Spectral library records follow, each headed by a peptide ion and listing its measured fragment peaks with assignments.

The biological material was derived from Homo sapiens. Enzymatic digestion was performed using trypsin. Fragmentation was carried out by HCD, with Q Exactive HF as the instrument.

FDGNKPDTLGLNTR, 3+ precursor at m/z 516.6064
109.610|3
110.072|7
115.087|2
120.061|2
120.082|100 imm F
127.088|2
129.067|2
129.103|42
130.086|2
136.076|5
141.066|4
141.104|3
143.119|8 int LG-CO
147.114|5
155.082|3
158.094|4 y1-NH3
159.075|6
169.098|3
171.114|3 int LG
172.074|2 int GN
173.130|2
175.120|12 y1
185.166|2
187.072|7
187.108|2
187.146|3
191.118|3
199.181|3
200.141|3 int LN-CO
201.125|2
208.110|2
213.089|2 int PD
216.098|2 int NT
217.098|13
226.120|17
228.134|3 int LN
235.109|15 a2
249.147|2
263.105|11 b2
265.131|3
276.165|3 y2
282.159|2
283.146|7
293.124|2
301.524|3
314.137|3 int PDT
329.190|3
361.702|6
373.185|4 y3-NH3
375.234|3
380.159|3
390.211|12 y3
397.212|2
398.175|4
400.231|2
424.222|2
451.225|3
493.769|2 y9^2
497.287|9
503.299|7 y4
504.283|2
508.241|3
512.268|3
543.296|3 y5-NH3
544.330|2
554.304|13
557.816|6 y10^2
560.318|54 y5
560.517|2
588.291|4
595.290|2
613.295|2
623.312|4
625.342|8
627.344|4
628.329|3
634.840|2 y12-NH3^2
643.344|6 y12^2
673.404|9 y6
674.386|2
687.346|2 b13^2
692.356|4 y13-NH3^2
698.372|3
700.862|8 y13^2
722.397|16
774.447|12 y7
775.435|3
779.418|9
780.410|4
850.457|3
857.386|5 b8-H2O
858.376|3 b8-NH3
875.386|6 b8
889.464|5 y8
890.479|2
968.527|3 y9-H2O
969.509|3 y9-NH3
986.533|58 y9
1021.538|3
1022.513|3
Probability: 90%